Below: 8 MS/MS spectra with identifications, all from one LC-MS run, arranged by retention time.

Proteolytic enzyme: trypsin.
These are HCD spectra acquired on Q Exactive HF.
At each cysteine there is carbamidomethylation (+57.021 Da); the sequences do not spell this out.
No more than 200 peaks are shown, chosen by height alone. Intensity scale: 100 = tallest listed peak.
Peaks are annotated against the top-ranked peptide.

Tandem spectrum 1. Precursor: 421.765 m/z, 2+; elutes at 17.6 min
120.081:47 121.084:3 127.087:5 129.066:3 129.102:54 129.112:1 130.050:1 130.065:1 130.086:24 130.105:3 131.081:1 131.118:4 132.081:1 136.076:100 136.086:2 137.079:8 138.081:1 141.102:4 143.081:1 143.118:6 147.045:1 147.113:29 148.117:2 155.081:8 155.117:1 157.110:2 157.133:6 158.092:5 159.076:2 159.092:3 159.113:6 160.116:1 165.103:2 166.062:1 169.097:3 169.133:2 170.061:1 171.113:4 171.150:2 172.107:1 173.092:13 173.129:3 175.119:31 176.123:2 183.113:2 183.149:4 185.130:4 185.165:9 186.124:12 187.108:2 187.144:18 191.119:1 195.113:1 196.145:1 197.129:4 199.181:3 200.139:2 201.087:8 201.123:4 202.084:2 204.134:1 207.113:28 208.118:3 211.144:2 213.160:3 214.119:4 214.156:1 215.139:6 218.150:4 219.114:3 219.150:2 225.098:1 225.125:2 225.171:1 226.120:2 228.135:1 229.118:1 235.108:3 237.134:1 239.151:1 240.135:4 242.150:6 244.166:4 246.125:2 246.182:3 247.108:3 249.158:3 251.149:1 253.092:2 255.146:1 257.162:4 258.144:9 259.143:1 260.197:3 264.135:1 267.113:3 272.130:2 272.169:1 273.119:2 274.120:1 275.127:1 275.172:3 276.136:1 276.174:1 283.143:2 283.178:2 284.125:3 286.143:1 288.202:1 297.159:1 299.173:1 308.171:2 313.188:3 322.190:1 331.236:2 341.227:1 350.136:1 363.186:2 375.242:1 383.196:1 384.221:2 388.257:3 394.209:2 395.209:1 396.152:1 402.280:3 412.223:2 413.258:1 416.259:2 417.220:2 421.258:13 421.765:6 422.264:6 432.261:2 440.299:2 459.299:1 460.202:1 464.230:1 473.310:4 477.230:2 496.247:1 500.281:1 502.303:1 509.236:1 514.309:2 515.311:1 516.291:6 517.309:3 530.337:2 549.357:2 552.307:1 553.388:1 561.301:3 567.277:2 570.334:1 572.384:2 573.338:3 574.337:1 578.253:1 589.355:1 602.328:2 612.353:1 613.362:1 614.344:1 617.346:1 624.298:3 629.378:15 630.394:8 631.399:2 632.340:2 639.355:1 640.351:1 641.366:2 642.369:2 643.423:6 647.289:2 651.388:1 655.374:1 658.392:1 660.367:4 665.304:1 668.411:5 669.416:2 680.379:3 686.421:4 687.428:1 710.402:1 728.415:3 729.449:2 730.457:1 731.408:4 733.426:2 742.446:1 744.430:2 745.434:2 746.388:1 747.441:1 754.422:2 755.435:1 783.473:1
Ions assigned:
129.102,y_1-H2O
129.112,imm R
130.086,y_1-NH3
147.113,y_1
148.117,y_1 M+1
200.139,y_2-H2O
201.123,y_2-NH3
218.150,y_2
257.162,y_3-H2O
258.144,y_3-NH3
275.172,y_3
313.188,b_6(2+)
388.257,y_4
413.258,prec-NH3(2+)
421.765,prec(2+)
459.299,y_5
573.338,y_6
574.337,y_6 M+1
729.449,y_7
730.457,y_7 M+1
Ranked matches: {"LRNAIGAK": "high, 85%"}
Elemental formula: C36H67N13O10
Calculated mass: 841.5134 Da
Residues whose order the peaks leave open: none

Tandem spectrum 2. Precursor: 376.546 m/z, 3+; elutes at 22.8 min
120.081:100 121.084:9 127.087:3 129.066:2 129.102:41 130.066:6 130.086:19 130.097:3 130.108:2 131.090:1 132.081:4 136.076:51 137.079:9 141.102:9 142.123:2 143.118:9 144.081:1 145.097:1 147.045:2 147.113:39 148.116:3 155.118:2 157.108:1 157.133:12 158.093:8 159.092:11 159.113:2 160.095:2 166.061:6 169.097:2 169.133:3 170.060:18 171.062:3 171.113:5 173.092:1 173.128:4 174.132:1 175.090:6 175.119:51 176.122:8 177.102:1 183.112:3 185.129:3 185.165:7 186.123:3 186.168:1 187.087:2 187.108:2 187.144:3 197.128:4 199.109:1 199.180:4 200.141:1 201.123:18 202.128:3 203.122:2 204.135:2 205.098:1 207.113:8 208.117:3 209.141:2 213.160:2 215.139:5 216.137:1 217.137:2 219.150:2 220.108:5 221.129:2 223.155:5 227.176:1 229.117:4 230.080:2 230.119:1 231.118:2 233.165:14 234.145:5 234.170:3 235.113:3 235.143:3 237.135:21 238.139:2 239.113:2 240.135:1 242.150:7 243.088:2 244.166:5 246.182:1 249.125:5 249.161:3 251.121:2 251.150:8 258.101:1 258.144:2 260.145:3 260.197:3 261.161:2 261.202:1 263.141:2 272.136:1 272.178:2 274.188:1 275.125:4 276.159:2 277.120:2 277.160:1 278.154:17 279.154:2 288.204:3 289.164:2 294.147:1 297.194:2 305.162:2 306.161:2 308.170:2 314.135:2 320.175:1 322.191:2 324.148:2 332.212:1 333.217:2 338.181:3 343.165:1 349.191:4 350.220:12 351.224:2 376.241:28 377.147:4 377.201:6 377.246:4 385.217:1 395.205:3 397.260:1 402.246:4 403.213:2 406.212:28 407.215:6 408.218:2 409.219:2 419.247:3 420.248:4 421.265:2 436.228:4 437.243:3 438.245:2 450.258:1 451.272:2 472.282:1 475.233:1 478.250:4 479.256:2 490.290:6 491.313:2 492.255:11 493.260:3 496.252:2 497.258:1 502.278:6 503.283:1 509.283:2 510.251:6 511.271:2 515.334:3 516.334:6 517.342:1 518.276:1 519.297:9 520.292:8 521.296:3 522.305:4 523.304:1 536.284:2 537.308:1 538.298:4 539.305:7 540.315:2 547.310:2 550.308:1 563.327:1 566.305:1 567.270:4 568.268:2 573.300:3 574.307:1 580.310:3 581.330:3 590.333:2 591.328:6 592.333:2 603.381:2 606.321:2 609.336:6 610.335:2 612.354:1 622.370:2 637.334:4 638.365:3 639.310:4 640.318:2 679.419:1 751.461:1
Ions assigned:
129.102,y_1-H2O
130.086,y_1-NH3
131.090,y_1-NH3 M+1
147.113,y_1
148.116,y_1 M+1
209.141,a_2
237.135,b_2
238.139,b_2 M+1
242.150,int ALG
260.145,y_2-H2O
278.154,y_2
279.154,y_2 M+1
320.175,int HLS-H2O
332.212,b_3-H2O
338.181,int HLS
349.191,y_3
350.220,b_3
351.224,b_3 M+1
406.212,y_4
407.215,y_4 M+1
408.218,y_4 M+2
519.297,y_5
520.292,b_5-H2O
521.296,b_5-H2O M+1
538.298,b_5
590.333,y_6
591.328,b_6-H2O
592.333,b_6-H2O M+1
609.336,b_6
610.335,b_6 M+1
Ranked matches: {"VHLSTALGAMK": "very high, 99%"}
Elemental formula: C49H86N14O14S
Calculated mass: 1126.6169 Da
Residues whose order the peaks leave open: V1-H2, S4-T5

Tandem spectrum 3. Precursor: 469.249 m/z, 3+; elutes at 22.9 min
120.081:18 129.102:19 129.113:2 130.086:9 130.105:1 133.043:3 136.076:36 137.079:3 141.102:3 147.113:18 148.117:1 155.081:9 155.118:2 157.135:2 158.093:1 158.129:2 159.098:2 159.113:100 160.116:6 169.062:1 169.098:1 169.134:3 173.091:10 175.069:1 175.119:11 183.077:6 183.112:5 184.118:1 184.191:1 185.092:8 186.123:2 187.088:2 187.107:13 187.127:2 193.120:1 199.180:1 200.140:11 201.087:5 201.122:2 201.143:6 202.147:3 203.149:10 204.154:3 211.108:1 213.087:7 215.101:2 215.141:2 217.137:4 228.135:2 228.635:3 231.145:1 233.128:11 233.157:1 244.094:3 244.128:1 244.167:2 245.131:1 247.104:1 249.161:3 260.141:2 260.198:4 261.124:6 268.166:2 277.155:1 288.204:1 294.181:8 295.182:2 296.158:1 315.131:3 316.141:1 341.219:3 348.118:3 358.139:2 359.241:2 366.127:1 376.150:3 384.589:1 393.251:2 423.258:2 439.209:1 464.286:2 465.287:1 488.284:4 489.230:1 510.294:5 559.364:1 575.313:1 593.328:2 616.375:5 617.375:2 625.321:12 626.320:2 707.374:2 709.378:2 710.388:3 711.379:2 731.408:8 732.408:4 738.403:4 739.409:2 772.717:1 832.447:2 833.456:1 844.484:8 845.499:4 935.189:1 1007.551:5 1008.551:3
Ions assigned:
129.113,imm R
136.076,imm Y
137.079,imm Y M+1
158.093,y_1-NH3
159.113,a_2
160.116,a_2 M+1
169.098,b_2-H2O
175.119,y_1
187.107,b_2
288.204,y_2
359.241,y_3
376.150,int DPY
488.284,y_4
489.230,int DPYL
616.375,y_5
617.375,y_5 M+1
731.408,y_6
732.408,y_6 M+1
844.484,y_7
1007.551,y_8
1008.551,y_8 M+1
Ranked matches: {"SVDPYLDKEALR": "very high, 98%"}
Elemental formula: C62H100N16O21
Calculated mass: 1404.7249 Da
Residues whose order the peaks leave open: S1-V2, D3-P4

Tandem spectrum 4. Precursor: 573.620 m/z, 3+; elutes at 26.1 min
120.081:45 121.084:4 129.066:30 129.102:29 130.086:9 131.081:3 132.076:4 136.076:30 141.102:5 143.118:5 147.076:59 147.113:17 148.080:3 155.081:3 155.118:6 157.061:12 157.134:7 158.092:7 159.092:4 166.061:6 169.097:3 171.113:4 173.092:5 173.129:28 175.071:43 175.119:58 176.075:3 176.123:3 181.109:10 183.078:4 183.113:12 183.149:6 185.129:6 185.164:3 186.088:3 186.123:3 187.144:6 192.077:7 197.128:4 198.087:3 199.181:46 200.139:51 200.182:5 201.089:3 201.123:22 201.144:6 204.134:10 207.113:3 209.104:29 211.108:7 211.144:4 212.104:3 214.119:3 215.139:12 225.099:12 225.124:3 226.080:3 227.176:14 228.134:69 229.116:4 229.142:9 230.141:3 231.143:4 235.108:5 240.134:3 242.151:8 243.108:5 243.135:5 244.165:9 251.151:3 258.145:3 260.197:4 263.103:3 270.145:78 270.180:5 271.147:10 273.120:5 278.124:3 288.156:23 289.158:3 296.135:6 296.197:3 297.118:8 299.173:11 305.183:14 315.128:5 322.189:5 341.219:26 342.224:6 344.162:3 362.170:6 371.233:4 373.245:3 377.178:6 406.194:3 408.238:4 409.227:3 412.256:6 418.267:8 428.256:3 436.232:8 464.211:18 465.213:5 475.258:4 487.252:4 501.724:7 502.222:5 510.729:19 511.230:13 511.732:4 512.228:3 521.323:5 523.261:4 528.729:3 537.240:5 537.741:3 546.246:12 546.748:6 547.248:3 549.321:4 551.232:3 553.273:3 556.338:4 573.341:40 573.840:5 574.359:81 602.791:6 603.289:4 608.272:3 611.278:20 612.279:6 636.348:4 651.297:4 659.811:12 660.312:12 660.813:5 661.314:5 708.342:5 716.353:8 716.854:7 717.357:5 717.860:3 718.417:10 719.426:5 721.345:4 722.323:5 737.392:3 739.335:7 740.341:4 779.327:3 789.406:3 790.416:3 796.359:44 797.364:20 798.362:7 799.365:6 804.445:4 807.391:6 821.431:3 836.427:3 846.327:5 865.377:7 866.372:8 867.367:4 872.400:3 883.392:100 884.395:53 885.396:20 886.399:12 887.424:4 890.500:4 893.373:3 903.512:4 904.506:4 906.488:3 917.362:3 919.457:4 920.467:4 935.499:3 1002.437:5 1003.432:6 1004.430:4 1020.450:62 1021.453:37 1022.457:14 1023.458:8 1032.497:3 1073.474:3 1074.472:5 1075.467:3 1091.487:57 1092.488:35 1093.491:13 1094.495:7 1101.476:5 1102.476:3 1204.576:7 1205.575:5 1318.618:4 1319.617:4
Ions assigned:
120.081,imm F
121.084,imm F M+1
147.076,a_2
148.080,a_2 M+1
157.061,b_2-H2O
157.134,int IA-CO
158.092,y_1-NH3
173.129,int SL-CO
175.071,b_2
175.119,y_1
176.075,b_2 M+1
176.123,y_1 M+1
181.109,int AH-CO
183.113,int SL-H2O
185.129,int IA
186.088,int GQ
199.181,int LI-CO
200.139,int IN-CO
200.182,int LI-CO M+1
201.123,int SL
207.113,int FS-CO
209.104,int AH
225.099,int HS
227.176,int LI
228.134,int IN
235.108,int FS
270.145,b_3-H2O
271.147,b_3-H2O M+1
273.120,y_2-NH3
278.124,int AHS-H2O
288.156,b_3
289.158,b_3 M+1
296.135,int AHS
299.173,int NIA
322.189,int IAH
341.219,int LIN
342.224,int LIN M+1
377.178,y_3
412.256,int INIA
436.232,int NIAH
464.211,y_4
465.213,y_4 M+1
501.724,y_9-H2O(2+)
502.222,y_9-H2O(2+) M+1
510.729,y_9(2+)
511.230,y_9(2+) M+1
511.732,y_9(2+) M+2
537.240,y_10-H2O(2+)
537.741,y_10-H2O(2+) M+1
546.246,y_10(2+)
546.748,y_10(2+) M+1
547.248,y_10(2+) M+2
602.791,y_11(2+)
603.289,y_11(2+) M+1
611.278,y_5
612.279,y_5 M+1
651.297,y_12-NH3(2+)
659.811,y_12(2+)
660.312,y_12(2+) M+1
660.813,y_12(2+) M+2
661.314,y_12(2+) M+3
716.353,y_13(2+)
716.854,y_13(2+) M+1
717.357,y_13(2+) M+2
717.860,y_13(2+) M+3
739.335,y_6
740.341,y_6 M+1
779.327,y_7-NH3
796.359,y_7
797.364,y_7 M+1
798.362,y_7 M+2
799.365,y_7 M+3
865.377,y_8-H2O
866.372,y_8-NH3
867.367,y_8-NH3 M+1
883.392,y_8
884.395,y_8 M+1
885.396,y_8 M+2
886.399,y_8 M+3
1002.437,y_9-H2O
1003.432,y_9-NH3
1004.430,y_9-NH3 M+1
1020.450,y_9
1021.453,y_9 M+1
1022.457,y_9 M+2
1023.458,y_9 M+3
1073.474,y_10-H2O
1091.487,y_10
1092.488,y_10 M+1
1093.491,y_10 M+2
1094.495,y_10 M+3
1204.576,y_11
1205.575,y_11 M+1
1318.618,y_12
1319.617,y_12 M+1
Ranked matches: {"SSLINIAHSGQFSSDR": "very high, 99%"}
Elemental formula: C72H115N23O26
Calculated mass: 1717.8384 Da
Residues whose order the peaks leave open: S14-D15

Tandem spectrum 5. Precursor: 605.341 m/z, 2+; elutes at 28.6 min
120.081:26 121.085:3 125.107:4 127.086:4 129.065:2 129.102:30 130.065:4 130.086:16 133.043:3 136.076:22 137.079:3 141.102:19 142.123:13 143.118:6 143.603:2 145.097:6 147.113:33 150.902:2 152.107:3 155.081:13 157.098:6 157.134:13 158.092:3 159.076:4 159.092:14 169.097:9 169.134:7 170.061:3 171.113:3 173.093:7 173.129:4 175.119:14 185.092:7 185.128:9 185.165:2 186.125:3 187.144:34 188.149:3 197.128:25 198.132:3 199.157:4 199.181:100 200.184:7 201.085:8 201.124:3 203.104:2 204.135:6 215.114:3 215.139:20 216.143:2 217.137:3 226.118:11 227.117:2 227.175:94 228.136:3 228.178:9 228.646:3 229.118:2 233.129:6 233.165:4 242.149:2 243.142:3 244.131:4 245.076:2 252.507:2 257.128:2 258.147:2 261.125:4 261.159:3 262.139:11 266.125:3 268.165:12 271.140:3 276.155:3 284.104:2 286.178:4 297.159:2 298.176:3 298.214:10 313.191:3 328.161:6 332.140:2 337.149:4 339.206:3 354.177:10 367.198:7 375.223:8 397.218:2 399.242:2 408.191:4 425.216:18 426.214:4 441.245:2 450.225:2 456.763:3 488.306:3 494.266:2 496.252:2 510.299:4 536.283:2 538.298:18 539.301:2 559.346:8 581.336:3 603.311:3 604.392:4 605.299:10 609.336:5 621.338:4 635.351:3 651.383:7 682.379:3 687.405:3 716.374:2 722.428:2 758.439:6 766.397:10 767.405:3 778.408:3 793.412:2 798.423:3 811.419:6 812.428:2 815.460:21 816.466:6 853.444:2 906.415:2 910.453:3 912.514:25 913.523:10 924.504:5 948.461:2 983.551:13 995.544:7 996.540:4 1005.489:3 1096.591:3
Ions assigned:
129.102,y_1-H2O
130.086,y_1-NH3
136.076,imm Y
137.079,imm Y M+1
147.113,y_1
186.125,y_2-H2O
187.144,a_2
188.149,a_2 M+1
197.128,b_2-H2O
198.132,b_2-H2O M+1
204.135,y_2
215.139,b_2
216.143,b_2 M+1
268.165,b_3-H2O
286.178,b_3
367.198,y_3
510.299,b_5-H2O
581.336,y_5
682.379,y_6
793.412,y_7-H2O
811.419,y_7
812.428,y_7 M+1
924.504,y_8
995.544,y_9
996.540,y_9 M+1
1096.591,y_10
Ranked matches: {"ITALETTLYGK": "very high, 99%"}
Elemental formula: C55H92N12O18
Calculated mass: 1208.6653 Da
Residues whose order the peaks leave open: T7-L8

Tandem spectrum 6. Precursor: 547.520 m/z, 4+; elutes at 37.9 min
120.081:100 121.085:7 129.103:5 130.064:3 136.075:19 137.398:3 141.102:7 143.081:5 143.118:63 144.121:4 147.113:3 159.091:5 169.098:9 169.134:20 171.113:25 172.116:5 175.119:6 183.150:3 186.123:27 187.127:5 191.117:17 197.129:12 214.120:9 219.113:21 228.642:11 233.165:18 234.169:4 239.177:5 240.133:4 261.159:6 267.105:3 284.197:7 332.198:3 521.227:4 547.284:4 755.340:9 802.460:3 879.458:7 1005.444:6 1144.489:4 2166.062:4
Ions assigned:
120.081,imm F
121.085,imm F M+1
136.075,imm Y
141.102,int AP-CO
143.081,int AA
143.118,a_2
144.121,a_2 M+1
159.091,imm W
169.098,int AP
169.134,int PV-CO
171.113,b_2
172.116,b_2 M+1
175.119,y_1
191.117,int FA-CO
197.129,int PV
219.113,int FA
233.165,int LF-CO
234.169,int LF-CO M+1
240.133,int AAP
261.159,int LF
284.197,b_3
332.198,int LFA
521.227,y_3
755.340,y_5
1005.444,y_7
Ranked matches: {"GLLFAAPVFEHSYPHCWR": "high, 90%"}
Elemental formula: C104H143N27O24S
Calculated mass: 2186.0520 Da
Residues whose order the peaks leave open: G1-L2, F4-H11, S12-Y13, P14-H15, C16-W17

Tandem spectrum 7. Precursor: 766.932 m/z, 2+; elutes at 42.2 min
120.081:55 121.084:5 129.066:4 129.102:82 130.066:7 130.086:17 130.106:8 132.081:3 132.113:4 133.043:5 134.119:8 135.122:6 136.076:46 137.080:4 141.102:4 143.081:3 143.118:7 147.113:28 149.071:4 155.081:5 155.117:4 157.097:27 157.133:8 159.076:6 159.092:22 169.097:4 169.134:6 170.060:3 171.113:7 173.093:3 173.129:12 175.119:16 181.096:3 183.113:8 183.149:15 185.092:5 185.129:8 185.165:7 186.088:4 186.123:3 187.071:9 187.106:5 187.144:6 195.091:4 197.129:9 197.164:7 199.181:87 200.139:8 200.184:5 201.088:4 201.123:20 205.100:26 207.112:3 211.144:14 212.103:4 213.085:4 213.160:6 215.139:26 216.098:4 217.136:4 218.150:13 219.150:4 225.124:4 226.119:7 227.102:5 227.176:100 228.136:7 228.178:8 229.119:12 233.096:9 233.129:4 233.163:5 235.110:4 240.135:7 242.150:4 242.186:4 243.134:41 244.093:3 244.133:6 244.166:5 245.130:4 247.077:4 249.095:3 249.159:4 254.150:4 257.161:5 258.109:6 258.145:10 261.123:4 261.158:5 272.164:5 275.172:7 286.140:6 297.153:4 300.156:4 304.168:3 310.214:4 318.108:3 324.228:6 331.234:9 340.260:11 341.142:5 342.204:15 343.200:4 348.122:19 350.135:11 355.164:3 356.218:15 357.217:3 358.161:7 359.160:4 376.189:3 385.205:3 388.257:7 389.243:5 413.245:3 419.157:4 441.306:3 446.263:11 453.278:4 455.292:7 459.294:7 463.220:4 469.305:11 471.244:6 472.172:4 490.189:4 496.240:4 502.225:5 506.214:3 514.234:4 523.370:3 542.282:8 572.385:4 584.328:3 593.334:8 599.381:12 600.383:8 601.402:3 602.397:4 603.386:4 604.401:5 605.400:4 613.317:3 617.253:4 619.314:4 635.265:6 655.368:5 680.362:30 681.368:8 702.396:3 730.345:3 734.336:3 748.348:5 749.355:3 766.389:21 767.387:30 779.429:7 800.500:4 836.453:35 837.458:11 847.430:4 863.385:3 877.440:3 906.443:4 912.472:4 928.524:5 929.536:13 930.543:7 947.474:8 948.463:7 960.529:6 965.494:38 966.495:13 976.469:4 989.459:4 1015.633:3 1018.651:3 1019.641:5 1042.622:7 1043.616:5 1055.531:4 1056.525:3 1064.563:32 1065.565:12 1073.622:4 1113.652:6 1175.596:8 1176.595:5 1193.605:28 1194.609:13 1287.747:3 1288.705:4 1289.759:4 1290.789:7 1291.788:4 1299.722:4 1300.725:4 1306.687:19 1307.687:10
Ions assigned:
120.081,imm F
121.084,imm F M+1
129.102,y_1-H2O
130.086,y_1-NH3
130.106,y_1-H2O M+1
147.113,y_1
157.097,int GV
157.133,int IA-CO
159.076,int EG-CO
169.097,int VS-H2O
185.129,int IA
187.071,int EG
187.106,int VS
199.181,a_2
200.139,y_2-H2O
200.184,a_2 M+1
201.123,y_2-NH3
207.112,int SF-CO
215.139,int IE-CO
218.150,y_2
225.124,int IE-H2O
227.176,b_2
228.178,b_2 M+1
229.119,int EV
235.110,int SF
243.134,int IE
286.140,int VEG
300.156,int DIA
331.234,y_3
340.260,b_3
342.204,int IEV
350.135,int SFD
356.218,int LIE
358.161,int EVE
376.189,int FDI
441.306,a_4
446.263,y_4
463.220,int SFDI
469.305,b_4
471.244,int IEVE
593.334,y_5
680.362,y_6
681.368,y_6 M+1
779.429,y_7
836.453,y_8
837.458,y_8 M+1
948.463,y_9-NH3
965.494,y_9
966.495,y_9 M+1
1064.563,y_10
1065.565,y_10 M+1
1175.596,y_11-H2O
1176.595,y_11-H2O M+1
1193.605,y_11
1194.609,y_11 M+1
1306.687,y_12
1307.687,y_12 M+1
Ranked matches: {"ILIEVEGVSFDIAK": "very high, 99%"}
Elemental formula: C71H117N15O22
Calculated mass: 1531.8498 Da
Residues whose order the peaks leave open: none

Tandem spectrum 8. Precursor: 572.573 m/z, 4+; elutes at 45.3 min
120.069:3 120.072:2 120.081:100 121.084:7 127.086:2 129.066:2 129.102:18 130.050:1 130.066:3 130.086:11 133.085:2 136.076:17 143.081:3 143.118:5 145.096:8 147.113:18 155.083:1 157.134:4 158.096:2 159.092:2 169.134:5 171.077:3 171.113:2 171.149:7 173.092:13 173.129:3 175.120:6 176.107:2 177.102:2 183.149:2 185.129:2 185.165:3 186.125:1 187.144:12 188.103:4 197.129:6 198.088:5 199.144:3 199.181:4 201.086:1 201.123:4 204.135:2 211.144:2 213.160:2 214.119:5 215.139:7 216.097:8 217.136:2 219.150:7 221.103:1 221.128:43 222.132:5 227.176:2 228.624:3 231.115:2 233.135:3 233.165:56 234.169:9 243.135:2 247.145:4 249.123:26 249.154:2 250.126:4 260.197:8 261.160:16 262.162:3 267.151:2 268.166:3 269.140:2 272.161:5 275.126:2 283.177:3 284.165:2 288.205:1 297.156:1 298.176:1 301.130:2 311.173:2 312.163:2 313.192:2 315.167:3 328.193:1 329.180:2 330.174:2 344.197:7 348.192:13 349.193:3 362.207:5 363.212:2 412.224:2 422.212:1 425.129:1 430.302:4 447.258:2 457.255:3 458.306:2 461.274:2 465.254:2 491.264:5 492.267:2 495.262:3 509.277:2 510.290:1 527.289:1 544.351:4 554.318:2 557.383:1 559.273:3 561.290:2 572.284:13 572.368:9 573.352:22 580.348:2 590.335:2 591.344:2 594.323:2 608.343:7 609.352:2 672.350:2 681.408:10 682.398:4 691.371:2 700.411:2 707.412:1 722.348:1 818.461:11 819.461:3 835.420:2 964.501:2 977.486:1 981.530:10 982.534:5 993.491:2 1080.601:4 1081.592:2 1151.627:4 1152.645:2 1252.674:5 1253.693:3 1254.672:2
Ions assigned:
120.081,imm F
121.084,imm F M+1
129.102,y_1-H2O
130.086,y_1-NH3
136.076,imm Y
143.118,int AV-CO
145.096,int TA-CO
147.113,y_1
155.083,int TA-H2O
171.113,int AV
171.149,int VV-CO
173.092,int TA
186.125,int VN-CO
187.144,y_3(2+)
188.103,int NT-CO
197.129,int IT-H2O
198.088,int NT-H2O
199.144,int VV
199.181,int LL-CO
214.119,int VN
215.139,int IT
216.097,int NT
219.150,int FV-CO
221.128,int TF-CO
222.132,int TF-CO M+1
227.176,int LL
231.115,int TF-H2O
233.165,a_2
234.169,a_2 M+1
247.145,int FV
249.123,int TF
250.126,int TF M+1
260.197,y_2
261.160,b_2
262.162,b_2 M+1
272.161,int TAV
275.126,int HH
297.156,int VNT-H2O
301.130,int YH
311.173,int NTL-H2O
315.167,int VNT
329.180,int NTL
344.197,b_3-H2O
348.192,int TFV
349.193,int TFV M+1
362.207,b_3
363.212,b_3 M+1
422.212,int HNGL
430.302,y_4
447.258,int TFVV
461.274,int ITFV
491.264,y_8(2+)
509.277,b_4
544.351,y_5
580.348,a_5
590.335,b_5-H2O
608.343,b_5
681.408,y_6
707.412,b_6
818.461,y_7
819.461,y_7 M+1
964.501,y_8-NH3
981.530,y_8
982.534,y_8 M+1
1080.601,y_9
1151.627,y_10
1252.674,y_11
Ranked matches: {"FITFVVNTLTAVYHHNGLLK": "very high, 99%"}
Elemental formula: C109H167N27O27
Calculated mass: 2286.2525 Da
Residues whose order the peaks leave open: F1-I2, N7-L9